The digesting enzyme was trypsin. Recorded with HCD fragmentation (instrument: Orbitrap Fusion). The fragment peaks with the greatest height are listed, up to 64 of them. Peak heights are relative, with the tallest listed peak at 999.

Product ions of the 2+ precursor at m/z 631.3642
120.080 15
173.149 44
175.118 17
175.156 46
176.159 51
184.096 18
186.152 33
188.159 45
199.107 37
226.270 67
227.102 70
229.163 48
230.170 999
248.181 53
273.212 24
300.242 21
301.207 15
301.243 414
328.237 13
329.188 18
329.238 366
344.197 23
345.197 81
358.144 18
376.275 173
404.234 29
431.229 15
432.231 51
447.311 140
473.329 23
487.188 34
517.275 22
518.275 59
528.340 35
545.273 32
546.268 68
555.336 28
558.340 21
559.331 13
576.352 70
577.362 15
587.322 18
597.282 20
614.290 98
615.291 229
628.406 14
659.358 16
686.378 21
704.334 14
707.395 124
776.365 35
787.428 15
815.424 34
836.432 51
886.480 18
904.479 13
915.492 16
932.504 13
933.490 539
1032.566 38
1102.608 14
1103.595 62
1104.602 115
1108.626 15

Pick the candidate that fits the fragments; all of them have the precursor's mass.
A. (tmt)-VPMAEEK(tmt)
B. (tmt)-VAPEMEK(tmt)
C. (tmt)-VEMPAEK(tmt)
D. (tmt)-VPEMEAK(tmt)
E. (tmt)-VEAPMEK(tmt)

D

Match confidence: high
Assigned peaks:
230.170  cleaved tag
933.490  y_6
301.243  a_1
329.238  b_1
376.275  y_1
447.311  y_2
707.395  y_4
345.197  y_4-H2O++
227.102  internal PE
576.352  y_3
836.432  y_5
199.107  internal PE-CO
815.424  b_5
487.188  internal PEME
555.336  b_3
686.378  b_4
558.340  y_3-H2O
358.144  internal PEM
915.492  y_6-H2O
559.331  y_3-NH3